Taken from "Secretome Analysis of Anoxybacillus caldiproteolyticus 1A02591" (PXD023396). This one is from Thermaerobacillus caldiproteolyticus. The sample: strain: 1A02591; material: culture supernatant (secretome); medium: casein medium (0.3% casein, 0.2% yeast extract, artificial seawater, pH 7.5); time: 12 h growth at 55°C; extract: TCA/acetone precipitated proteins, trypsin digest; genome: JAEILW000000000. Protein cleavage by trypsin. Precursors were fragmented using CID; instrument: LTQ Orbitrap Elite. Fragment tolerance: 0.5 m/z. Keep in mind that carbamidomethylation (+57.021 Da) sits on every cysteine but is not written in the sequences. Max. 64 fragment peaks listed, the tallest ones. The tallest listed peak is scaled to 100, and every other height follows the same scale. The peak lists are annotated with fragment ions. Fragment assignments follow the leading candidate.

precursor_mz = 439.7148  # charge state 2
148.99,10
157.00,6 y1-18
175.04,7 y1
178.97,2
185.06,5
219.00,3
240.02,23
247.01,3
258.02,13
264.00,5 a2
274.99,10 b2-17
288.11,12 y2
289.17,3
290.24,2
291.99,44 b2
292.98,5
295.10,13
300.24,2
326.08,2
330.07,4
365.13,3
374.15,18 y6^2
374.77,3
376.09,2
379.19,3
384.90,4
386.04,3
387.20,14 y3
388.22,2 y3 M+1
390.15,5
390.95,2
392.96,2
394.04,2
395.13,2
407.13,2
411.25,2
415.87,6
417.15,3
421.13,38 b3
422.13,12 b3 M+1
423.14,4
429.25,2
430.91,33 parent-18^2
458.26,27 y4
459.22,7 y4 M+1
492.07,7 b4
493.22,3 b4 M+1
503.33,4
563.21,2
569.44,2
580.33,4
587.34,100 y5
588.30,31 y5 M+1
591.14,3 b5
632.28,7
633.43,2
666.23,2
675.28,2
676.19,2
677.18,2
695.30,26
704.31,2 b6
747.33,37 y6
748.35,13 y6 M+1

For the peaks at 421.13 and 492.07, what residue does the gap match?
The observed gap, 70.94, agrees with the residue mass of alanine (A), 71.04.

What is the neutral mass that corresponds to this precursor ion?
It comes to 877.415 Da, via (m/z − 1.00728) × 2.

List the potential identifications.
MCEAVLR, 99%